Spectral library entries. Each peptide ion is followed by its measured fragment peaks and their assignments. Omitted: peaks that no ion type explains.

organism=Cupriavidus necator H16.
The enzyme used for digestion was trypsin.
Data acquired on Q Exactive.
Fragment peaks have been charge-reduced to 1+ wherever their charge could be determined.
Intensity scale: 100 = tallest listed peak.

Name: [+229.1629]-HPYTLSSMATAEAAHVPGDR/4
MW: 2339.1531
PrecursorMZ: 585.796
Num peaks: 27
104.054 22 Imm-M
110.072 63 Imm-H
136.076 19 Imm-Y
143.082 9 int(AA)
145.098 8 int(AT-28)
158.093 12 y1-17
173.093 12 int(AT)
175.120 66 y1
230.171 100 intact tag
339.236 17 a1
367.231 100 b1
427.195 13 y4-17
444.222 75 y4
543.290 17 y5
599.353 95 a3
627.347 19 b3
680.347 21 y6
710.385 64 b4-18
728.395 31 b4
751.389 21 y7
822.422 17 y8
841.481 9 b5
910.501 10 b6-18
951.461 11 y9
1022.503 17 y10
1123.550 16 y11
1194.587 12 y12
Probability: 0.99

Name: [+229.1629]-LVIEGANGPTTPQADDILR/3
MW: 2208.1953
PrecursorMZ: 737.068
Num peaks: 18
101.072 8 Imm-Q
102.056 8 Imm-E
158.094 6 y1-17
175.120 32 y1
230.172 100 intact tag
315.262 11 a1
343.256 22 b1
401.290 10 y3
442.325 17 b2
516.317 9 y4
555.409 15 b3
684.453 9 b4
702.382 6 y6
741.474 17 b5
812.512 16 b6
830.434 6 y7
926.557 6 b7
927.492 52 y8
Probability: 0.90